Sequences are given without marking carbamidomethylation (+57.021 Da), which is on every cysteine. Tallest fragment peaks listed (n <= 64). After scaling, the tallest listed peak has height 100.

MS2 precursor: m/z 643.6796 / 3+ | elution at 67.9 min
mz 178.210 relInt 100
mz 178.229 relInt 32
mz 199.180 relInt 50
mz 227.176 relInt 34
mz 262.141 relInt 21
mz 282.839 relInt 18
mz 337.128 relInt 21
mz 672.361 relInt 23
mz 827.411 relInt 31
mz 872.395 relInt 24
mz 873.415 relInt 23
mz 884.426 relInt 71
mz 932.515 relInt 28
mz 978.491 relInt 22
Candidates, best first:
1) K[+114.0429]ITSQIFIGPTYYQR, 0.90
Modifications: a diglycine remnant of ubiquitin on K1 | Calculated monoisotopic mass: 1928.0156 Da | Mass error: +0.7 ppm | Intensity explained: 31% | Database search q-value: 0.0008 | Observed mass: 1928.017 Da | Stretches of unproven order: K1-Q5, I6-F7, P10-R15
Fragment matches:
- 672.361: b5
- 827.411: y6
- 884.426: y7
- 932.515: b7

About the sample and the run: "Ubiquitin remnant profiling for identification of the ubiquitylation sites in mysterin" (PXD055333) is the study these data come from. The sample was obtained from Homo sapiens. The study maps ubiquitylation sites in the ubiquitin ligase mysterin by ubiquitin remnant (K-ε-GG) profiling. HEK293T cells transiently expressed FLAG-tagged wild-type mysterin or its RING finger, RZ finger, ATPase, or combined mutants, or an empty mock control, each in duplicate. Conditions of this sample: strain: HEK293T; material: cells; extract: K-ε-GG ubiquitin remnant peptide enrichment. Enzymatic digestion was performed using trypsin. The peptide ions were fragmented by HCD; the mass spectrometer was Orbitrap Fusion Lumos.